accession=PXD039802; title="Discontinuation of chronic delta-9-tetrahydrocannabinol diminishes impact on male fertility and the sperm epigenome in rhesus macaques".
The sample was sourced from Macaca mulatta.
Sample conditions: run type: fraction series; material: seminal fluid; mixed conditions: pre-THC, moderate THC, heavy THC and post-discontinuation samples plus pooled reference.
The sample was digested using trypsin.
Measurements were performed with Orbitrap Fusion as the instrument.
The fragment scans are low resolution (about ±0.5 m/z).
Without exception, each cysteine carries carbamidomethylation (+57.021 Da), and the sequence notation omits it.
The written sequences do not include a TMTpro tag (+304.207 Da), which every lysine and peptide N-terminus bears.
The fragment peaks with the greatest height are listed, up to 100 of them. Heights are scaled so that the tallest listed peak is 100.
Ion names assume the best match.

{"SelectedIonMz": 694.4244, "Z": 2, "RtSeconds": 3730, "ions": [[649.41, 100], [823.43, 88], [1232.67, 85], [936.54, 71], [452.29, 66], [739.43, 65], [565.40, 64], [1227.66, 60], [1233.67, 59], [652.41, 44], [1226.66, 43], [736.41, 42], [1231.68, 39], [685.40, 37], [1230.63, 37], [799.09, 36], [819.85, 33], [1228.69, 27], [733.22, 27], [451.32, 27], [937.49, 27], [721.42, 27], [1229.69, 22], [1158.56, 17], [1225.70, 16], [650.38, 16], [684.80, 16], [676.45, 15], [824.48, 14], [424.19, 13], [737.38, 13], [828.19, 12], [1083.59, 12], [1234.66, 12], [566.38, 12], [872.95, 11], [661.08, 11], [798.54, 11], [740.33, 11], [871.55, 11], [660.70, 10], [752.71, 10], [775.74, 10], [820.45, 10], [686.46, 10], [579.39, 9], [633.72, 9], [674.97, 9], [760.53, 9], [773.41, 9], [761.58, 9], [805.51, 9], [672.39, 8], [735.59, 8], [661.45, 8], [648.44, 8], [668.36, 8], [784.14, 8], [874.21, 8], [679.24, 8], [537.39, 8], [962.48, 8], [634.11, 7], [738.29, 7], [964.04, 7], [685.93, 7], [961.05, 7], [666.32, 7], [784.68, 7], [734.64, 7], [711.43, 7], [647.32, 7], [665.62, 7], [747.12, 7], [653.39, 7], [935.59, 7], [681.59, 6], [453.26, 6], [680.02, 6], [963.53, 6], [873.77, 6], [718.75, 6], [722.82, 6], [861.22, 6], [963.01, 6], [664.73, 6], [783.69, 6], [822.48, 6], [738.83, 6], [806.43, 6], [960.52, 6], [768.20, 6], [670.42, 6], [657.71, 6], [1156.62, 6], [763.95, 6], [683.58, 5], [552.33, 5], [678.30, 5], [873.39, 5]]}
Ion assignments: y1 +K at 451.32; y2 +T at 552.33; y3 +P at 649.41; y4 +S at 736.41; y5 +S at 823.43; y6 +I at 936.54; b1 +F at 452.29; b2 +I at 565.40; b3 +S at 652.41; b4 +S at 739.43; y5-H2O at 805.51; b4-H2O at 721.42; a1 at 424.19; a2 at 537.39; a4 at 711.43; p-H2O++ at 685.40; b1 13C at 453.26; b2 13C at 566.38; y3 13C at 650.38; b3 13C at 653.39; y4 13C at 737.38; b4 13C at 740.33; y5 13C at 824.48
Peptide: FISSPTK, probability 99%
PTMs: only the fixed ones | Molecular formula: C52[13C]14H108N10[15N]4O17 | Monoisotopic mass: 1386.8368 Da | Mass error: -1.8 ppm | Explained intensity: 42% | Observed mass: 1386.834 Da | Stretches of unproven order: none